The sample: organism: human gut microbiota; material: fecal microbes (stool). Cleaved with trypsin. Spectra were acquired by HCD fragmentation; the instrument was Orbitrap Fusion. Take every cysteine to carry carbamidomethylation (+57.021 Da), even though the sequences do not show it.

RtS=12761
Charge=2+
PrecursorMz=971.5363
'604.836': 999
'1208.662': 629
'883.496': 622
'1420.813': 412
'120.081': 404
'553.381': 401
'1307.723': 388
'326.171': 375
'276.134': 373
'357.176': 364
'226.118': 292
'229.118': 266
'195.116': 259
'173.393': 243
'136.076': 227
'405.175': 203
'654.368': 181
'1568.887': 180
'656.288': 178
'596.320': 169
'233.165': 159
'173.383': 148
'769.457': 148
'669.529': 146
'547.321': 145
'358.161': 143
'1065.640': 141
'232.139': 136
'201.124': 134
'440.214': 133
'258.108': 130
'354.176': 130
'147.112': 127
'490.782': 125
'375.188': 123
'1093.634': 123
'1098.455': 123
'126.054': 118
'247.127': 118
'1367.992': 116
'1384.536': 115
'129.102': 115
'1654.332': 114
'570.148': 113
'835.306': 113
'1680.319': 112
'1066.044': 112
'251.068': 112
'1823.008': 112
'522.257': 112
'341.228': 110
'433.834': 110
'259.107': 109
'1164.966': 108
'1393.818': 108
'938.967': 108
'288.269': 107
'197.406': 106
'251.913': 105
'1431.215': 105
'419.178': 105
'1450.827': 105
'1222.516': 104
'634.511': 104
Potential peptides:
1) RLALVSENPLDVLFQEV - 0.99
Modified residues: none
Calculated mass: 1941.0571 Da
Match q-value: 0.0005
Precursor neutral mass: 1941.058 Da
Residues whose order the peaks leave open: R1-A3, L4-V5, S6-E7, E16-V17
Peak annotations: y2 at 247.127 | y3 at 375.188 | y4 at 522.257 | b3 at 341.228 | b5 at 553.381 | b7 at 769.457 | b8 at 883.496 | b9++ at 490.782 | b10 at 1093.634 | b10++ at 547.321 | b11 at 1208.662 | b11++ at 604.836 | b12 at 1307.723 | b12++ at 654.368 | b13 at 1420.813 | y2-H2O at 229.118 | y3-H2O at 357.176 | y3-NH3 at 358.161 | b11-NH3++ at 596.320 | a10 at 1065.640 | QE internal at 258.108 | FQ internal at 276.134 | PLD internal at 326.171 | FQE internal at 405.175 | NPLD internal at 440.214 | imm(F) at 120.081